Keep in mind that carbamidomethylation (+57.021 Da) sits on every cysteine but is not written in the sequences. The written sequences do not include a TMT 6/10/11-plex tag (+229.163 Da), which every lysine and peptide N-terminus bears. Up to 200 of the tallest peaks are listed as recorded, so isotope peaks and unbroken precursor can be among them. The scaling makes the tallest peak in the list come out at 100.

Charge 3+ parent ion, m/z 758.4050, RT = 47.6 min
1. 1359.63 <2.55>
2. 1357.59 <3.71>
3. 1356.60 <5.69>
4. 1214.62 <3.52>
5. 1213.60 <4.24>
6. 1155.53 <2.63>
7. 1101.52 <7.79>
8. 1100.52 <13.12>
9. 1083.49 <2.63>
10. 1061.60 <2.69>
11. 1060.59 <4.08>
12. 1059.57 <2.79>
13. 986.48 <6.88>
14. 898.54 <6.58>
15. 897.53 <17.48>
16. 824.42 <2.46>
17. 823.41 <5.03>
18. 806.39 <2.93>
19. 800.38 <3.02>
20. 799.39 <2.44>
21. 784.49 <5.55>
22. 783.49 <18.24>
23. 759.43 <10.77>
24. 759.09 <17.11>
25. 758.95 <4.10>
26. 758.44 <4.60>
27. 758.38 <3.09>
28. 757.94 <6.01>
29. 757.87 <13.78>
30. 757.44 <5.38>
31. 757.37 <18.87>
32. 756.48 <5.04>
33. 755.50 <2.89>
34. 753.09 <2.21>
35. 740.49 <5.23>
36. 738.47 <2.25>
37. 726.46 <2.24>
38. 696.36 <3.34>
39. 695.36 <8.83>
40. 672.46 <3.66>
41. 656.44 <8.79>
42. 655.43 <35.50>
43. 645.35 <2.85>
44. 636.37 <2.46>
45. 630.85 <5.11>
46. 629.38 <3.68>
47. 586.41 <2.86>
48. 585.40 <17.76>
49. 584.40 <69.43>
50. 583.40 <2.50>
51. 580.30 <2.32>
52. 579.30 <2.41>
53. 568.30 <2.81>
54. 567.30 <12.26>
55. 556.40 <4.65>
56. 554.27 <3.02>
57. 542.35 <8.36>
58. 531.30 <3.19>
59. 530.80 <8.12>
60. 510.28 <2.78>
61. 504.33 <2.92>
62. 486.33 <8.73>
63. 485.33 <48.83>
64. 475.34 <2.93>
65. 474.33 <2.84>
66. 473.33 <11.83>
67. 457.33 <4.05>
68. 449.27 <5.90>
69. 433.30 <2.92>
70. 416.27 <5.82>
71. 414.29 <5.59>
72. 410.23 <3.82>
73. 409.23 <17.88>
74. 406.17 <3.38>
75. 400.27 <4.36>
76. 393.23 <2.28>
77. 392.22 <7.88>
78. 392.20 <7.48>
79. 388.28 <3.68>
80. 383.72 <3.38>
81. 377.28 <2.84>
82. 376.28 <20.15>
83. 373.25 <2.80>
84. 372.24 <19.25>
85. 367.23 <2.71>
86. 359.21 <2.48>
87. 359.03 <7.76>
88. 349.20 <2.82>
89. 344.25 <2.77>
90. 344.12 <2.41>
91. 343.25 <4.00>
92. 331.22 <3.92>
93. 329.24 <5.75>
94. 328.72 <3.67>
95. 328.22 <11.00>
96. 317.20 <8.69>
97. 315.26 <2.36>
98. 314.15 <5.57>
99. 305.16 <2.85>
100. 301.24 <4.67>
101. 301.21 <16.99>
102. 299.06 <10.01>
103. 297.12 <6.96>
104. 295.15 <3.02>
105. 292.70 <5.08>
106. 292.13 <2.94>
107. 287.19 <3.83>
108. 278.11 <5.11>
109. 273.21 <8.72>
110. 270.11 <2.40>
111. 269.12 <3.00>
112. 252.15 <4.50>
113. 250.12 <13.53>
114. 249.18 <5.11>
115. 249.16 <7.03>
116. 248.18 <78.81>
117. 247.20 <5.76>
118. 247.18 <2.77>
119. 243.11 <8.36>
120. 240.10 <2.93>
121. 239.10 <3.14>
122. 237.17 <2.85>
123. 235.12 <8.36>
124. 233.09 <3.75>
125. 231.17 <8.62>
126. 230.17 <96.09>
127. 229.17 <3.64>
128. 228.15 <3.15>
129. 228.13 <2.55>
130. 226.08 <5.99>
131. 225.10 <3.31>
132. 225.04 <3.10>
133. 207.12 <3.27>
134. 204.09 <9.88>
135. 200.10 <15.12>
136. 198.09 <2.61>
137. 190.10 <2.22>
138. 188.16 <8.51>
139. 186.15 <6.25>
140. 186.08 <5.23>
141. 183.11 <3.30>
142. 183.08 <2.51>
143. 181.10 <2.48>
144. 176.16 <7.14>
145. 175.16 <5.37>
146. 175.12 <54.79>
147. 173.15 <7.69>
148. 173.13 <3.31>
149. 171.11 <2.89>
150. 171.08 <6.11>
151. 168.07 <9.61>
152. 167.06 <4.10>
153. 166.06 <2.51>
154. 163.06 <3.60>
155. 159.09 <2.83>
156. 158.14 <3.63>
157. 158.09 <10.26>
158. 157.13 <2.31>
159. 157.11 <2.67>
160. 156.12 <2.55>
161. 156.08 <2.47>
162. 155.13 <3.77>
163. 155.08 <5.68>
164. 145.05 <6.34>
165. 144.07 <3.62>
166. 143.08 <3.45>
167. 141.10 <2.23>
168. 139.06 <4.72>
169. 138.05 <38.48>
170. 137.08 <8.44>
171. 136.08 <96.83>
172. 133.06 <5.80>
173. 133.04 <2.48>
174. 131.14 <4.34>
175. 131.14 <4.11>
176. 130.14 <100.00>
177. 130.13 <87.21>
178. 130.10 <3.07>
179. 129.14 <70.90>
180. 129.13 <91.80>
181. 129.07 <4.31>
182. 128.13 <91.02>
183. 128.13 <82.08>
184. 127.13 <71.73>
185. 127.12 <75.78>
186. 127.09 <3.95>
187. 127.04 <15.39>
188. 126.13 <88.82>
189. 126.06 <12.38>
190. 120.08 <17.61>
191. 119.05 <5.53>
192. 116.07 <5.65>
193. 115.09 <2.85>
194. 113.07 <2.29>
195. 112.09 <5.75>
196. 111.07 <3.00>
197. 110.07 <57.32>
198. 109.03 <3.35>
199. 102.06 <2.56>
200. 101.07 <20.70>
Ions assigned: imm Q (101.07), imm H (110.07), imm H 13C (111.07), imm R-NH3 (112.09), tag reporter (126.13), tag reporter (127.12), tag reporter (127.13), tag reporter (128.13), tag reporter (128.13), tag reporter (129.13), tag reporter (129.14), tag reporter (130.13), tag reporter (130.14), tag reporter (131.14), tag reporter (131.14), imm Y (136.08), imm Y 13C (137.08), y1-H2O (157.11), y1-NH3 (158.09), internal VA (171.11), y1 (175.12), internal AQ (200.10), internal PH-CO (207.12), internal IN (228.13), cleaved tag (230.17), cleaved tag 13C (231.17), internal PH (235.12), internal QN (243.11), internal NY-CO (250.12), a1 (273.21), internal NY (278.11), internal YQ (292.13), y2-NH3 (295.15), b1 (301.21), internal AQN (314.15), a2 (344.25), b2 (372.24), b2 13C (373.25), y3-NH3 (392.20), internal QNY (406.17), y3 (409.23), y3 13C (410.23), a3 (457.33), b3 (485.33), b3 13C (486.33), y4 (510.28), a4 (556.40), y5 (567.30), y5 13C (568.30), b4 (584.40), b4 13C (585.40), b5 (655.43), b5 13C (656.44), y6 (695.36), y6 13C (696.36), a6 (755.50), b6 (783.49), b6 13C (784.49), y7-NH3 (806.39), y7 (823.41), y7 13C (824.42), b7 (897.53), b7 13C (898.54), y8 (986.48), b8 (1060.59), b8 13C (1061.60), y9-NH3 (1083.49), y9 (1100.52), y9 13C (1101.52), y10 (1213.60)
Best hit: AALVAQNYINYQQGTPHR, high
PTMs: only the fixed ones
Molecular formula: C98[13C]4H158N29[15N]O29
Monoisotopic mass: 2272.1916 Da
Mass error: +0.7 ppm
Explained intensity: 68%
Organism: Homo sapiens
Observed mass: 2272.193 Da
Order not shown by the fragments: P16-H17

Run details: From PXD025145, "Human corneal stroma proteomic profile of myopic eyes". Species: Homo sapiens. Conditions of this sample: run type: fraction series; material: corneal stroma tissue (surgical lenticule); clinical group: myopia; tmt channels: low myopia (3 pools) and high myopia (3 pools); fraction: fraction 14. For digestion, trypsin was used. These are HCD spectra acquired on Q Exactive.